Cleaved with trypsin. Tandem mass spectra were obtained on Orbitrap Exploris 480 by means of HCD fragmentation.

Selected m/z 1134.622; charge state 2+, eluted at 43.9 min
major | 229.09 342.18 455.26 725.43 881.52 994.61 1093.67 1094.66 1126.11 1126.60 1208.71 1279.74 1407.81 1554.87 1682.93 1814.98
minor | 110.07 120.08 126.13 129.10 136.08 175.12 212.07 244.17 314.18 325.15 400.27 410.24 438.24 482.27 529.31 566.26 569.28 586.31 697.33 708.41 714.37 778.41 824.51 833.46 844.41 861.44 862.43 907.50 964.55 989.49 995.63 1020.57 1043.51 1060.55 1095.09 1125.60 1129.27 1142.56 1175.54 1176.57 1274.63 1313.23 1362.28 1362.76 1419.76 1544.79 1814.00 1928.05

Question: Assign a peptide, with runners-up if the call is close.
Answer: NNLLMQFQADVLGVPVERPK
P(correct): 0.99

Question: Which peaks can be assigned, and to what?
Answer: {"120.08": "Imm-F", "129.10": "y1-H2O", "212.07": "b2-NH3", "229.09": "b2", "244.17": "y2", "314.18": "a3", "325.15": "b3-NH3", "342.18": "b3", "400.27": "y3", "438.24": "b4-NH3", "455.26": "b4", "482.27": "internal PVER", "529.31": "y4", "569.28": "b5-NH3", "586.31": "b5", "697.33": "b6-NH3", "708.41": "y6-NH3", "714.37": "b6", "725.43": "y6", "824.51": "y7", "833.46": "y15-NH3++", "844.41": "b7-NH3", "861.44": "b7", "881.52": "y8", "907.50": "y16++", "989.49": "b8", "994.61": "y9", "1020.57": "y18++", "1043.51": "b9-NH3", "1093.67": "y10", "1125.60": "precursor-H2O++", "1126.11": "precursor-NH3++", "1208.71": "y11", "1274.63": "b11", "1279.74": "y12", "1407.81": "y13", "1554.87": "y14", "1682.93": "y15"}

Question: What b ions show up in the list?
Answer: b2, b3, b4, b5, b6, b7, b8 and b11.